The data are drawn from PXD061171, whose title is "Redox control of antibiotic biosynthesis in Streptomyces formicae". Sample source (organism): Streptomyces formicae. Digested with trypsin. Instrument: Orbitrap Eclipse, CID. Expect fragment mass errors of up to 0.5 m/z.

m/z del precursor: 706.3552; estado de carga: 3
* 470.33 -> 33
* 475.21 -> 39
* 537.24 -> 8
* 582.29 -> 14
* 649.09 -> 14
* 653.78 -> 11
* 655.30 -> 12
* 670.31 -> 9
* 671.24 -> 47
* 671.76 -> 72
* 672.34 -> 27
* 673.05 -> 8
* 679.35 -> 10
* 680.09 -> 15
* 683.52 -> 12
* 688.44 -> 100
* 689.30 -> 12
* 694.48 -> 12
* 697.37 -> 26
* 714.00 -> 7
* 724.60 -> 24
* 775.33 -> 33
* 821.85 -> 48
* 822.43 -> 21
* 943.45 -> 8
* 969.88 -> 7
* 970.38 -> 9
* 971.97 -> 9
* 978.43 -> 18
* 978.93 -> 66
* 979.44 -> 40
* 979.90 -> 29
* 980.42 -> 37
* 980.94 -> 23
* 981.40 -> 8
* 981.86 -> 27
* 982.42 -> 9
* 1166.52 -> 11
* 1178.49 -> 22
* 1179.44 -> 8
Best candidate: [TMTpro]-SK[TMTpro]DSSGGDQGDWNR
Match confidence: 0.90
Lower-ranked matches: nothing close
Mods: a TMTpro tag on the N-terminus and a TMTpro tag on K2; Formula: C75[13C]14H139N23[15N]4O32; Protein match: Extracellular ribonuclease Bsn (KY5_6584c, A0A291QJ55); Residues: 109-122; Neutral mass: 2116.044 Da; Residues the ladder does not order: S1-D3, S4-D8, Q9-D11, W12-N13
Peak annotations:
* 671.76 = b8 2+
* 821.85 = b11 2+
* 475.21 = y3
* 470.33 = b3 2+
* 775.33 = y6
* 1178.49 = y11
* 971.97 = b13 2+
* 1179.44 = y11 M+1
* 537.24 = y10-H2O 2+